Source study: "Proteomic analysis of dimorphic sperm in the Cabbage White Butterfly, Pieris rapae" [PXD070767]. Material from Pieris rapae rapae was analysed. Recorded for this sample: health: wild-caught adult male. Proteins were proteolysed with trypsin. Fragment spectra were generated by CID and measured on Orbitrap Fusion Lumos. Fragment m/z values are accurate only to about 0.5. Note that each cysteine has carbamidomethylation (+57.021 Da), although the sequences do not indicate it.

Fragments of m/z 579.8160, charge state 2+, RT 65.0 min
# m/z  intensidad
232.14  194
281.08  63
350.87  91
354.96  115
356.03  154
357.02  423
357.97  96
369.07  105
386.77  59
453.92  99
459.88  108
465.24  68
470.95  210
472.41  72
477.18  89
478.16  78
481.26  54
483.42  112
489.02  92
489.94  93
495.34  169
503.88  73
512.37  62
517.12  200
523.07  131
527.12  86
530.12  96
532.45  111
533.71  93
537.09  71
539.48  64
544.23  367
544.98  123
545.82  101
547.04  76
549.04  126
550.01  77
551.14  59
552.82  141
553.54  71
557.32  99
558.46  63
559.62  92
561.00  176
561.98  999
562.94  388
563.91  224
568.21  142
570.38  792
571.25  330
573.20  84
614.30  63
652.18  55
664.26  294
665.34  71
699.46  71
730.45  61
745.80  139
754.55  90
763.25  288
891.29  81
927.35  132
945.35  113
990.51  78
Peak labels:
* 232.14 = y_2
* 517.12 = y_5
* 664.26 = y_6
* 763.25 = y_7
* 891.29 = y_8
* 990.51 = y_9
* 544.23 = y_10^2
* 495.34 = b_5
* 699.46 = b_7
* 927.35 = b_9
* 477.18 = b_5-H2O
* 614.30 = a_6
* 570.38 = p-H2O^2
* 665.34 = y_6 M+1
Call: APVQVFGIDGR
Posterior probability: 99%
Formula: C52H83N15O15
Mass error: -1.6 ppm
Explained intensity: 30%
Backbone bonds with an ion: 8 of 10